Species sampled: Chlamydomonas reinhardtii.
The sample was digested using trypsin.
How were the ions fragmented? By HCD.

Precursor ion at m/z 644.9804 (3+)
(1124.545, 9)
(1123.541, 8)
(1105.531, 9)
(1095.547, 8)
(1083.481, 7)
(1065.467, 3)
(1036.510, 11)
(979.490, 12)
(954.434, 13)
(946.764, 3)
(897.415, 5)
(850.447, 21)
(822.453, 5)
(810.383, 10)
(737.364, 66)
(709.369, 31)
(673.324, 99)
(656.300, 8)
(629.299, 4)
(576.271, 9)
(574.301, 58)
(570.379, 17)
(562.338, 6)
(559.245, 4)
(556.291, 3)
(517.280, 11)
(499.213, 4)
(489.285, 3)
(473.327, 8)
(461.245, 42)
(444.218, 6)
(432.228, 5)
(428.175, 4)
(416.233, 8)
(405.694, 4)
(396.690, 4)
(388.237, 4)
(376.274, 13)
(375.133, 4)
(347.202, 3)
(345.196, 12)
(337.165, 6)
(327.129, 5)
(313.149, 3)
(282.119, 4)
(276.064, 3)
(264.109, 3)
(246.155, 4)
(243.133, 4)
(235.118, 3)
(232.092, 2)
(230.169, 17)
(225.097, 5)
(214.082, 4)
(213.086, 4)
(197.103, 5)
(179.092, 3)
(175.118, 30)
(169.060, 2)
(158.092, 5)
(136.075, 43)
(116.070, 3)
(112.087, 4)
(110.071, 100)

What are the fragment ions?
110.071 immonium H, 673.324 y6, 737.364 b5, 574.301 b4, 136.075 immonium Y, 461.245 y4, 709.369 a5, 175.118 y1, 850.447 b6, 230.169 cleaved tag, 954.434 y9, 345.196 b1, 979.490 b7, 1036.510 b8, 517.280 b3, 810.383 y7, 1105.531 b9-H2O, 1124.545 b9 M+1, 576.271 y5, 656.300 y6-NH3, 416.233 b2, 1123.541 b9, 1095.547 a9, 1083.481 y10, 337.165 y6++, 444.218 y4-NH3, 197.103 int SH-CO, 225.097 int SH, 327.129 int PDN, 897.415 y8, 158.092 y1-NH3, 822.453 a6, 388.237 a2, 243.133 int LE, 213.086 int PD, 246.155 y2, 499.213 int PDNTA, 396.690 y7-H2O++, 282.119 int GSH, 112.087 immonium R-NH3, 405.694 y7++, 559.245 y5-NH3, 428.175 int PDNT, 556.291 b4-H2O, 489.285 a3, 1065.467 y10-H2O, 264.109 int GSH-H2O, 235.118 int HP, 347.202 y3

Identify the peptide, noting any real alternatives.
[+229.1629]-DATGYLEGSHPDNTAR, near certain, 99%